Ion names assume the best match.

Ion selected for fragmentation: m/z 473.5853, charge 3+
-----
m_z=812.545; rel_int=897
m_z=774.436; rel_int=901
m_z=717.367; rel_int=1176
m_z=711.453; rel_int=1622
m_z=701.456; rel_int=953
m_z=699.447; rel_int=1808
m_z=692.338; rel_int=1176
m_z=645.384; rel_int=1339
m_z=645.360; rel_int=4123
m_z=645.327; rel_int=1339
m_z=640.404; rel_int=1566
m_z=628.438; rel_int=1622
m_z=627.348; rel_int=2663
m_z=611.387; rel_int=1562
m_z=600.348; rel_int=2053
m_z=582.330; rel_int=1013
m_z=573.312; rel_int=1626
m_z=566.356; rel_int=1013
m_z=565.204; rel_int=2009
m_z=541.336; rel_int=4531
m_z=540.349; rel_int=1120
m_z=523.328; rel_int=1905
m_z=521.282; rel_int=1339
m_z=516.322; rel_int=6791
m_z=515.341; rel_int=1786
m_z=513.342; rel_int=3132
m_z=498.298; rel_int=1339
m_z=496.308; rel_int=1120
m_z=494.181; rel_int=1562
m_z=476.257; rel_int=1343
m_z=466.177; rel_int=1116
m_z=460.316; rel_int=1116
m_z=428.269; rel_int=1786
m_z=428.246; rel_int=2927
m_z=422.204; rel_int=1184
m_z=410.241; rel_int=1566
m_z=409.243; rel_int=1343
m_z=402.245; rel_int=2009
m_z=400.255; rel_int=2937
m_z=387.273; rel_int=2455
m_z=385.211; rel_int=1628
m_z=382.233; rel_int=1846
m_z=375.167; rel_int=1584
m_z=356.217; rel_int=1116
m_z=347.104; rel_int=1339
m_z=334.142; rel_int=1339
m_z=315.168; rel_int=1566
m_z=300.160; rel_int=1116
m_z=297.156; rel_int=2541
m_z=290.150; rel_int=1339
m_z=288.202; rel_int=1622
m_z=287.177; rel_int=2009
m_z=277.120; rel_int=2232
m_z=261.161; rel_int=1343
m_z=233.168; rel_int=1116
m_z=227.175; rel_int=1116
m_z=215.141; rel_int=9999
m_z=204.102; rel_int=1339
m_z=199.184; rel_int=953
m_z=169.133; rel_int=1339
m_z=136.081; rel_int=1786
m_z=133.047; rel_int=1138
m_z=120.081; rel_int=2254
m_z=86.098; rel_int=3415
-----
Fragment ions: 215.141: y2 +PV, 375.167: y3 +C[+57.0215], 315.168: b4, 428.246: b5 +L, 541.336: b6 +I, 640.404: b7 +V, 711.453: b8 +A, 297.156: b4-H2O, 410.241: b5-H2O, 523.328: b6-H2O, 400.255: a5, 513.342: a6, 334.142: internal FEG, 347.104: internal EGC[+57.0215], 86.098: imm. L/I, 120.081: imm. F
Proposed peptides:
  LGGSLIVAFEGC[+57.0215]PV [99%]
Calculated mass: 1417.7275 Da | Mass error: +4.6 ppm | Backbone bonds with an ion: 7 of 13 | Protein: Destrin (DSTN, P60981) | Location: 152-165 | Organism: Homo sapiens | Observed mass: 1417.734 Da

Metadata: Sample organism: Homo sapiens. Sample conditions: material: induced pluripotent stem cells; strain: 32R1-P32. The proteins had been digested by trypsin. Instrument of acquisition: TripleTOF 5600.